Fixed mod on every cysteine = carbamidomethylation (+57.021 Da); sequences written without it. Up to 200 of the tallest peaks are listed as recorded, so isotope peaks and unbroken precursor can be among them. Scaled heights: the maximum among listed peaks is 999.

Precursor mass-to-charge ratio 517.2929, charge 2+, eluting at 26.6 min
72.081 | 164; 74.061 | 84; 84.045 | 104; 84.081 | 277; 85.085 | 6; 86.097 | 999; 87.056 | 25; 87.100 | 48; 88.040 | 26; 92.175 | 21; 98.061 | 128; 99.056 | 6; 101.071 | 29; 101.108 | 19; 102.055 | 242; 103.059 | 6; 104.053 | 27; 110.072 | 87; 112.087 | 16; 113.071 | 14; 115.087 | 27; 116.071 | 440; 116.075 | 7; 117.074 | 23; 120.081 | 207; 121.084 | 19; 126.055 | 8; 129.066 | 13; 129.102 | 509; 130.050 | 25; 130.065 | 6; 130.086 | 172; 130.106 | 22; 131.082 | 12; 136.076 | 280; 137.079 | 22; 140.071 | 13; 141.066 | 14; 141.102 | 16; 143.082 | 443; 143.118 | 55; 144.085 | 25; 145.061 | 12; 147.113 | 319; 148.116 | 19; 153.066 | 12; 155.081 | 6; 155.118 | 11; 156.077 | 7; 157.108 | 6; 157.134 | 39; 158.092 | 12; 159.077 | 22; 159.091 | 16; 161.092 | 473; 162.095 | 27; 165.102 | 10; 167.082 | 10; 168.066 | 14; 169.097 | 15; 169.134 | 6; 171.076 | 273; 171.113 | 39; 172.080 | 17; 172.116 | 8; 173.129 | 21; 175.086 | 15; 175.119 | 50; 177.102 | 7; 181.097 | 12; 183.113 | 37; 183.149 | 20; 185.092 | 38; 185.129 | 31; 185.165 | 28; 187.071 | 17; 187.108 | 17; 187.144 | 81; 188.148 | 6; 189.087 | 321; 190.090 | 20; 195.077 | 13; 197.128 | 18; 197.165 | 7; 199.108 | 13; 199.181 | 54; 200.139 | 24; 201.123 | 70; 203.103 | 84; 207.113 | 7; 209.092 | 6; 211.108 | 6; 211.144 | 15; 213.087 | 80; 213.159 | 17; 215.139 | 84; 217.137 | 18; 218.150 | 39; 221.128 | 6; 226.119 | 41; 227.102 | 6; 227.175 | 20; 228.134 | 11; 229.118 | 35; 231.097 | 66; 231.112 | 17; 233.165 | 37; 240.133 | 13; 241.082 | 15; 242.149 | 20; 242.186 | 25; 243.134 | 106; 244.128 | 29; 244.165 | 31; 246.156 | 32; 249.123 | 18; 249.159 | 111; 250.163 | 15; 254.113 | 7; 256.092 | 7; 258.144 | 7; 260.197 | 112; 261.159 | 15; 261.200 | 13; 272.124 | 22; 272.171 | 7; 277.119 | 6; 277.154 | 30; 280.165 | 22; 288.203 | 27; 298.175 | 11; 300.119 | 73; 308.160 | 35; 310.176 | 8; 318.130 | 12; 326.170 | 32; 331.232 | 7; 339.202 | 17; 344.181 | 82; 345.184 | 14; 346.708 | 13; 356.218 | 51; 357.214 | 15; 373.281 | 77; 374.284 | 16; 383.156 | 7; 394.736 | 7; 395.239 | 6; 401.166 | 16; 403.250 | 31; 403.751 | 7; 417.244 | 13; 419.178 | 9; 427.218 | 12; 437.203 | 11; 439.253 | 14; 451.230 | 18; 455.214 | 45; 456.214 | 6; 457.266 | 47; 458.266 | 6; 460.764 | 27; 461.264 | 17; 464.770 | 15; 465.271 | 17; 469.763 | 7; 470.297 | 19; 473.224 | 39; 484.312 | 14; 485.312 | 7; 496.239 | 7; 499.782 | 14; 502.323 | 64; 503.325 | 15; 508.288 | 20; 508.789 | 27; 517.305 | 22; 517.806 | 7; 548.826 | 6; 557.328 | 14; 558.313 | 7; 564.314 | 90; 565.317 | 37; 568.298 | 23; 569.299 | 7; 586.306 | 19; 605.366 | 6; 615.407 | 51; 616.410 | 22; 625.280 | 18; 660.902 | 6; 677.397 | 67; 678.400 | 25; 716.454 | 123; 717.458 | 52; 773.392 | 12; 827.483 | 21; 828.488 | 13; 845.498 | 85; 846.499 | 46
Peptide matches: {"STETLELIK": "firm, 99%"}
Chemical formula: C45H80N10O17; Calculated monoisotopic mass: 1032.5703 Da; Precursor error: +0.9 ppm; Matched intensity: 51%; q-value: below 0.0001; Protein: Adenine phosphoribosyltransferase (apt, B6EJ41); Location: 2-10; Protein's organism: Aliivibrio salmonicida; Order not fixed by the main ion series: S1-T2
Fragment ions: {"74.061": "immonium T", "84.045": "immonium E-H2O", "84.081": "immonium K-NH3", "85.085": "immonium K-NH3 13C", "86.097": "immonium L/I", "87.100": "immonium L/I 13C", "101.108": "immonium K", "102.055": "immonium E", "103.059": "immonium E 13C", "129.102": "y1-H2O", "130.086": "y1-NH3", "147.113": "y1", "148.116": "y1 13C", "161.092": "a2", "162.095": "a2 13C", "171.076": "b2-H2O", "172.080": "b2-H2O 13C", "189.087": "b2", "190.090": "b2 13C", "242.186": "y2-H2O", "260.197": "y2", "261.200": "y2 13C", "300.119": "b3-H2O", "318.130": "b3", "326.170": "int(ETL-H2O)", "344.181": "int(ETL)", "345.184": "int(ETL) 13C", "356.218": "int(LEL)", "373.281": "y3", "374.284": "y3 13C", "401.166": "b4-H2O", "419.178": "b4", "457.266": "int(TLEL)", "458.266": "int(TLEL) 13C", "464.770": "y8-H2O²⁺", "465.271": "y8-H2O²⁺ 13C", "473.224": "int(ETLE)", "484.312": "y4-H2O", "485.312": "y4-H2O 13C", "502.323": "y4", "503.325": "y4 13C", "508.288": "parent-H2O²⁺", "615.407": "y5", "616.410": "y5 13C", "716.454": "y6", "717.458": "y6 13C", "827.483": "y7-H2O", "828.488": "y7-H2O 13C", "845.498": "y7", "846.499": "y7 13C"}

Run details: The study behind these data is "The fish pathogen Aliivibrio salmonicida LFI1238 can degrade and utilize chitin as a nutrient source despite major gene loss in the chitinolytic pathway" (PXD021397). The specimen is from Aliivibrio salmonicida LFI1238. The sample: strain: LFI1238; medium: minimal medium with 1% beta-chitin as sole carbon source; time: mid-exponential phase. Protease: trypsin. MS2 spectra: HCD, acquired on Q Exactive.